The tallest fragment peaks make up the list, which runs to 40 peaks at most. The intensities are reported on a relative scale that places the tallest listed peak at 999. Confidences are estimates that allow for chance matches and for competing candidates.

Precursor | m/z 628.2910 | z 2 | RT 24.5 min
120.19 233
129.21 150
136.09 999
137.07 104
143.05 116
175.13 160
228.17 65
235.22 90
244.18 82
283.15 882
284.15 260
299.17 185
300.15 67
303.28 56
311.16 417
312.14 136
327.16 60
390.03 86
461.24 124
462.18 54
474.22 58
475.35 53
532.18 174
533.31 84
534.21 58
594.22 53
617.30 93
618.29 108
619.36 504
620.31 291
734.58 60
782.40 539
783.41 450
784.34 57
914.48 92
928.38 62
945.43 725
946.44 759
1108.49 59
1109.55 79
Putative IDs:
#1 FYYYSAASQR: very high
Modified residues: none
Molecular formula: C59H78N14O17
Bonds covered: 8 of 9
Protein match: Rho GTPase-activating protein 39 (Arhgap39, P59281)
Location: 80-89
Residues the ladder does not order: Y4-S5
Fragment annotation:
| m/z | ion |
|---|---|
| 136.09 | immonium Y |
| 283.15 | a2 |
| 945.43 | y8 |
| 782.40 | y7 |
| 311.16 | b2 |
| 532.18 | y5 |
| 175.13 | y1 |
| 461.24 | y4 |
| 390.03 | y3 |
| 928.38 | y8-NH3 |
| 1108.49 | y9 |
| 474.22 | b3 |
| 303.28 | y2 |

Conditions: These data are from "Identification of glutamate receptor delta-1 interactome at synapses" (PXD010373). Sample from Mus musculus. Experimental condition: strain: Swiss; material: brain synaptic membrane fraction; time: postnatal day 15; extract: immunoprecipitation, on-bead tryptic digest. The proteins had been digested by trypsin. Precursors were fragmented using HCD; instrument: Orbitrap Fusion Lumos. MS2 resolution: low (0.5 m/z tolerance).